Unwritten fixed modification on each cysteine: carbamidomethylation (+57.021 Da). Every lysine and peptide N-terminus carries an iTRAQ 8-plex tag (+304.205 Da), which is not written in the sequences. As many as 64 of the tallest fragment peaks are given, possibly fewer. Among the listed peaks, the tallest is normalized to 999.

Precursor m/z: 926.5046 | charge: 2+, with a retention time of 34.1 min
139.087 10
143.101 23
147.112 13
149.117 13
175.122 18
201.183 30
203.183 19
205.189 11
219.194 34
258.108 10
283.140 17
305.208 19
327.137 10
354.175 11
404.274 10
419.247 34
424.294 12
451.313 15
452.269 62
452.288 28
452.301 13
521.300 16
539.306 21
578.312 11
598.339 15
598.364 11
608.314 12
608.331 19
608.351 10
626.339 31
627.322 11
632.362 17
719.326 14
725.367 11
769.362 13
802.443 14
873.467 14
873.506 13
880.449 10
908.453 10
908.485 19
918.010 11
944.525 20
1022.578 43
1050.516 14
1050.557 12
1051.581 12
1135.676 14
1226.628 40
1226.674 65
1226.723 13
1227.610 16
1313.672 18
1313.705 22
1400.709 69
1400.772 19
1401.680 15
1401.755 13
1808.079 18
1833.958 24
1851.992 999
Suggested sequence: FSSPGQAAAVSALWR
Reliability: 99%
Mods: only the fixed ones
Order taken from the database: P4-Q6, A9-V10, S11-W14
Labelled peaks: 1400.709 is y14 | 1226.674 is y12 | 626.339 is b3 | 452.288 is b1 | 1313.705 is y13 | 539.306 is b2 | 944.525 is y9 | 608.331 is b3-18 | 908.485 is b6 | 175.122 is y1 | 632.362 is y5 | 521.300 is b2-18 | 598.339 is a3 | 802.443 is y7 | 873.506 is y8 | 424.294 is a1 | 1050.557 is b8 | 918.010 is precursor-17^2+

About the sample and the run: Sample from Arachis hypogaea. The sample: run type: fraction series; material: shell; extract: high-pH reversed-phase peptide fraction; itraq channels: mixed treatment conditions. Cleavage enzyme: trypsin. The measurements were made on TripleTOF 5600.